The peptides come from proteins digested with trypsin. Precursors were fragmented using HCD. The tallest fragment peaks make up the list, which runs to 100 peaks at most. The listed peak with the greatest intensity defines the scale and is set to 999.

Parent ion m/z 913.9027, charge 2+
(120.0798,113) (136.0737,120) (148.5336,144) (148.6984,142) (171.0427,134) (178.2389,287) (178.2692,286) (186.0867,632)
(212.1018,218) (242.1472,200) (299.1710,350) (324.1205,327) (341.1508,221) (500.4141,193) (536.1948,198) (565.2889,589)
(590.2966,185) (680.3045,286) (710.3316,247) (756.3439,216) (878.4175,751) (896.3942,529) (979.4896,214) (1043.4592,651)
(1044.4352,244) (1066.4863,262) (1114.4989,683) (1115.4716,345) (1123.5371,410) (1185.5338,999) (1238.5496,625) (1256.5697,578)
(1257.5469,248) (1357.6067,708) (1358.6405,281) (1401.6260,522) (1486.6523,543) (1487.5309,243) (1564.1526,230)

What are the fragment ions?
{"y4": 565.2889, "y5 +D": 680.3045, "y7 +TD": 896.3942, "y8 +F": 1043.4592, "y9 +A": 1114.4989, "y10 +A": 1185.5338, "y11 +A": 1256.5697, "y12 +T": 1357.6067, "y13 +E": 1486.6523, "b2 +NP": 212.1018, "b3 +E": 341.1508, "y11-H2O": 1238.5496, "b3-NH3": 324.1205, "Imm-F": 120.0798}

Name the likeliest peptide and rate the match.
NPEETAAAFTDDGWFR
Probability correct: 0.99